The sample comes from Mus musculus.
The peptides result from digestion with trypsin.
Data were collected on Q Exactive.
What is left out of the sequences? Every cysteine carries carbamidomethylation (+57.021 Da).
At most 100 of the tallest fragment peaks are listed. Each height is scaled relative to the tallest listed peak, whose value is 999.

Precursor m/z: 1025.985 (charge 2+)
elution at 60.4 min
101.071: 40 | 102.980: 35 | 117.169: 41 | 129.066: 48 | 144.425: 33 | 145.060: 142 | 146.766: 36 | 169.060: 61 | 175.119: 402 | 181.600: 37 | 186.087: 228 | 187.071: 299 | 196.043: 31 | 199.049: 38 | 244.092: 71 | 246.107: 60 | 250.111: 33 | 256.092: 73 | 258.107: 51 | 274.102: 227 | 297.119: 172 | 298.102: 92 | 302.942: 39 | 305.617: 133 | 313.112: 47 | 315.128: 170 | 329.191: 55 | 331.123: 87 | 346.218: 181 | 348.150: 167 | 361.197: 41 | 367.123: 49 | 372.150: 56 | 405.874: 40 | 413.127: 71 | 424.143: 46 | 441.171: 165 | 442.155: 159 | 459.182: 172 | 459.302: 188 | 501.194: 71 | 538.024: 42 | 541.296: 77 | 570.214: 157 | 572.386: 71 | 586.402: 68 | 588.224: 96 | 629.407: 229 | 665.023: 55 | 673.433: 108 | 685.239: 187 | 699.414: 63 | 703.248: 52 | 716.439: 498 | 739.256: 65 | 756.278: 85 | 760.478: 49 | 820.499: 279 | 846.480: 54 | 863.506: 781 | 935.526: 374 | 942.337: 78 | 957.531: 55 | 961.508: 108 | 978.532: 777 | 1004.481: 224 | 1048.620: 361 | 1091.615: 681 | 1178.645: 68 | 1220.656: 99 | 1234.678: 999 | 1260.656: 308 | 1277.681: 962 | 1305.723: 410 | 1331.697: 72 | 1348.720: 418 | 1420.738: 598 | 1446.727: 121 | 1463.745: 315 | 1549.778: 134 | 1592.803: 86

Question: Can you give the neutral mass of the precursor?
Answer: The expression (m/z − 1.00728) × 2 evaluates to 2049.955 Da.

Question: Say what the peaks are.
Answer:
175.119: y1 +R
346.218: y2 +K[Carbamyl]
459.302: y3 +L
572.386: y4 +L
629.407: y5 +G
716.439: y6 +S
863.506: y7 +F
978.532: y8 +D
1091.615: y9 +L
1220.656: y10 +E
1277.681: y11 +G
1348.720: y12 +A
1463.745: y13 +D
145.060: b2 +SG
274.102: b3 +E
331.123: b4 +G
459.182: b5 +Q
588.224: b6 +E
703.248: b7 +D
329.191: y2-NH3
699.414: y6-NH3
846.480: y7-NH3
961.508: y8-NH3
1260.656: y11-NH3
1331.697: y12-NH3
1446.727: y13-NH3
256.092: b3-H2O
313.112: b4-H2O
441.171: b5-H2O
442.155: b5-NH3
570.214: b6-H2O
685.239: b7-H2O
756.278: b8-H2O
942.337: b10-H2O
246.107: a3
129.066: int AG
169.060: int GE-H2O
186.087: int GQ
187.071: int GE
244.092: int GEG
258.107: int QE
297.119: int EGQ-H2O
315.128: int EGQ
372.150: int GEGQ
101.071: Q immonium

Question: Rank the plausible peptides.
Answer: SGEGQEDAGELDFSGLLK[Carbamyl]R - strong, 90%